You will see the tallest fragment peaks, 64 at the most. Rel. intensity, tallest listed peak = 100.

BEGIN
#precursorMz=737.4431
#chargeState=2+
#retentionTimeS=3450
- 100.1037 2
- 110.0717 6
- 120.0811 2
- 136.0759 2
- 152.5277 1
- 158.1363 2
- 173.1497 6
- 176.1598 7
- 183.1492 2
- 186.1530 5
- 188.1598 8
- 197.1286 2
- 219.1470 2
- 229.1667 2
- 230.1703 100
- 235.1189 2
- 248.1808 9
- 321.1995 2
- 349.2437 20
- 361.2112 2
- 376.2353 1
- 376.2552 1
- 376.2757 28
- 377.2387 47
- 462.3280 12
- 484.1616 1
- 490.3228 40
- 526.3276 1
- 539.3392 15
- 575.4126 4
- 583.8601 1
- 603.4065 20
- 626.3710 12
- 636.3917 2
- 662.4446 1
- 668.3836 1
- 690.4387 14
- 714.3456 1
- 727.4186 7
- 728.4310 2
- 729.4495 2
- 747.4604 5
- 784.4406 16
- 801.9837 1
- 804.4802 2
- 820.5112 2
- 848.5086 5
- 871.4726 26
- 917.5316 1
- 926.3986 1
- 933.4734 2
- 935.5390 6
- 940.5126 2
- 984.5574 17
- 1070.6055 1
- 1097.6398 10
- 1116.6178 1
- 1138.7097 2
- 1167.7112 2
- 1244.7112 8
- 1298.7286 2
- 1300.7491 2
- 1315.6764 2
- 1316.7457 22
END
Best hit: (tmt)-FLLSGTSYK(tmt) (0.99)
PTMs: a TMT 6/10/11-plex tag on the N-terminus and a TMT 6/10/11-plex tag on K9
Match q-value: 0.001
Protein match: Trifunctional enzyme subunit beta, mitochondrial (Hadhb, Q99JY0)
Protein positions: 65-73
Organism: Mus musculus
Precursor neutral mass: 1472.872 Da
Labelled peaks: 120.0811 (imm. F), 136.0759 (imm. Y), 230.1703 (intact tag), 349.2437 (a1), 376.2757 (y1), 377.2387 (b1), 462.3280 (a2), 490.3228 (b2), 539.3392 (y2), 575.4126 (a3), 603.4065 (b3), 626.3710 (y3), 662.4446 (a4), 690.4387 (b4), 727.4186 (y4), 728.4310 (prec-H2O++), 729.4495 (b5-H2O), 747.4604 (b5), 784.4406 (y5), 820.5112 (a6), 848.5086 (b6), 871.4726 (y6), 917.5316 (b7-H2O), 935.5390 (b7), 984.5574 (y7), 1097.6398 (y8)

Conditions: This sample is of Mus musculus origin. Conditions of this sample: strain: C57BL/6J; material: heart left ventricle. The protease used was trypsin. Peptides were fragmented with HCD and the spectra were recorded on Q Exactive.